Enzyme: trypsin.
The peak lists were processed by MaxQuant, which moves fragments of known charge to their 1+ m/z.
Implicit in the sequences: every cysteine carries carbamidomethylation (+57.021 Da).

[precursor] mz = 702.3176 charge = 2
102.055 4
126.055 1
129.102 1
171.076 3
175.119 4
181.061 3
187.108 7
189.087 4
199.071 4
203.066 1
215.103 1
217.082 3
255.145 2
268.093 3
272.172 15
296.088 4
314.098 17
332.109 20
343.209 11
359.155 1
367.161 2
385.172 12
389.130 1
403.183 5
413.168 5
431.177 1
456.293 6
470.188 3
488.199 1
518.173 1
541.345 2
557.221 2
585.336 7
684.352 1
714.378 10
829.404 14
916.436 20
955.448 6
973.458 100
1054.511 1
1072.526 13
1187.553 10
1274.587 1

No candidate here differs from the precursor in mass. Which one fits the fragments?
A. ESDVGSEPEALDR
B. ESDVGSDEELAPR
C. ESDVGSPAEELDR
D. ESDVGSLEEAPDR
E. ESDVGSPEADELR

B, that is, ESDVGSDEELAPR.

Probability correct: 0.99
Peak identities: 175.119 -> y1+ +R, 272.172 -> y2+ +P, 343.209 -> y3+ +A, 456.293 -> y4+ +L, 585.336 -> y5+ +E, 714.378 -> y6+ +E, 829.404 -> y7+ +D, 916.436 -> y8+ +S, 973.458 -> y9+ +G, 1072.526 -> y10+ +V, 1187.553 -> y11+ +D, 1274.587 -> y12+ +S, 217.082 -> b2+ +ES, 332.109 -> b3+ +D, 431.177 -> b4+ +V, 488.199 -> b5+ +G, 255.145 -> y2-NH3+, 955.448 -> y9-H2O+, 1054.511 -> y10-H2O+, 199.071 -> b2-H2O+, 314.098 -> b3-H2O+, 413.168 -> b4-H2O+, 470.188 -> b5-H2O+, 557.221 -> b6-H2O+, 102.055 -> a1+, 189.087 -> a2+, 403.183 -> a4+, 187.108 -> internal-DV-CO, 203.066 -> internal-SD, 215.103 -> internal-DV, 359.155 -> internal-SDVG, 389.130 -> internal-GSDE